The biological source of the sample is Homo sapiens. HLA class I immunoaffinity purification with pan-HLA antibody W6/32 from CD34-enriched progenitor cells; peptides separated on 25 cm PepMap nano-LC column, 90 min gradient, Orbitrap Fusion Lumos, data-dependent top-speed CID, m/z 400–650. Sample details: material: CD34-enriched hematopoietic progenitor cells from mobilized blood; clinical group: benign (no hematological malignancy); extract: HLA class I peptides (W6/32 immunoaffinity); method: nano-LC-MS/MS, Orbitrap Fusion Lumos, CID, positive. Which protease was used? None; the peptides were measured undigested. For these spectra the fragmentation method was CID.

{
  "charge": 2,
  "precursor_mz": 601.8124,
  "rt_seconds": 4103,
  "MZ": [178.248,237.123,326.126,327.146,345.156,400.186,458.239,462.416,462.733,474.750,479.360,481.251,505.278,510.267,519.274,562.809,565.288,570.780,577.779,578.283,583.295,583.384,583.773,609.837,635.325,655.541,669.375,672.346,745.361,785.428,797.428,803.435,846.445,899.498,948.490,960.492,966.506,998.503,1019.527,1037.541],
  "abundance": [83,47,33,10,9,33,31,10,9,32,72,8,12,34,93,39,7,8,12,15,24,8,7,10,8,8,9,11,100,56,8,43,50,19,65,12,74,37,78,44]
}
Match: ELYQRIYAF (99%)
Modifications: none | Chemical formula: C58H83N13O15 | Calculated mass: 1201.6132 Da | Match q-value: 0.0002 | Protein match: Phosphoinositide 3-kinase regulatory subunit 6 (PIK3R6, Q5UE93) | Location: 93-101 | Observed mass: 1201.610 Da | Order not shown by the fragments: E1-L2, R5-I6
Fragment annotation: 237.123 is y2, 400.186 is y3, 474.750 is b7-18(2+), 510.267 is b8-18(2+), 519.274 is b8(2+), 669.375 is y5, 672.346 is b5-18, 785.428 is b6-18, 797.428 is y6, 803.435 is b6, 948.490 is b7-18, 960.492 is y7, 966.506 is b7, 1019.527 is b8-18, 1037.541 is b8
Probable second peptide in the scan: GTWLPSRAEW/2 at m/z 601.80, with 345.156 is b3, 458.239 is b4, 745.361 is y6, 998.503 is b9